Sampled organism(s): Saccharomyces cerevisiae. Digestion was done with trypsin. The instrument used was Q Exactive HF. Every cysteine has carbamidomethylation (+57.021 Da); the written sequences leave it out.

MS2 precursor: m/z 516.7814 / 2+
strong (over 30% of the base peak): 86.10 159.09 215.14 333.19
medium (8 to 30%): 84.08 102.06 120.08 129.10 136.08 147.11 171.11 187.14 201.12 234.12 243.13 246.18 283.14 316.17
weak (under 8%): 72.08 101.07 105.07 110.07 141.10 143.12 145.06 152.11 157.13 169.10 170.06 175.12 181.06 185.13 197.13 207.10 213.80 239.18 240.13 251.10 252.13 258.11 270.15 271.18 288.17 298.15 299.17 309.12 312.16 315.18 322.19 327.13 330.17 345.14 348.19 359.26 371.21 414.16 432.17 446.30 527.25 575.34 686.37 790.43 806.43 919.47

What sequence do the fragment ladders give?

Given a precursor m/z of 516.7814 and a charge of 2+, the neutral mass equals 1031.548 Da.

With water plus a proton (19.018) as the starting point, the y ladder from the C-terminus reads:
y1 147.11: +128.09 = K
y2 246.18: +99.07 = V
y3 359.26: +113.08 = L/I
y5 575.34: +216.08 = a gap (could be D + T, or E + S, in either order)
y7 790.43: +215.09 = a gap (could be N + T, or Q + S, in either order)
y8 919.47: +129.04 = E
MH+ - last y ion: 113.09 = L/I

The b series goes from the N-terminus, and its starting value is a proton (1.007):
b2 243.13: +242.12 = a gap (could be E + L/I, or K + N, in either order)
b3 330.17: +87.04 = S

Given the precursor mass, the b ion at 330.17 and the y ion at 575.34 break bonds that are 128.05 apart: Q

Sequence with mass gaps: LESQ[216.08]LVK. Read L as L or I.

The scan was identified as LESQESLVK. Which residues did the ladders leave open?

ES weighs 216.075, for the gap of 216.08.
Whole peptide: calculated 1031.550 Da, measured 1031.548.

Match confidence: 0.99
Ions assigned: y1 147.11, y2 246.18, y3 359.26, y5 575.34, y5++ 288.17, y7 790.43, y8 919.47, b2 243.13, b3 330.17, y1-H2O 129.10, y6-NH3 686.37, b3-H2O 312.16, a2 215.14, internal ESQ-H2O 327.13, internal ESQ 345.14, internal SQES 432.17, immonium V 72.08, immonium K-NH3 84.08, immonium L/I 86.10, immonium Q 101.07, immonium E 102.06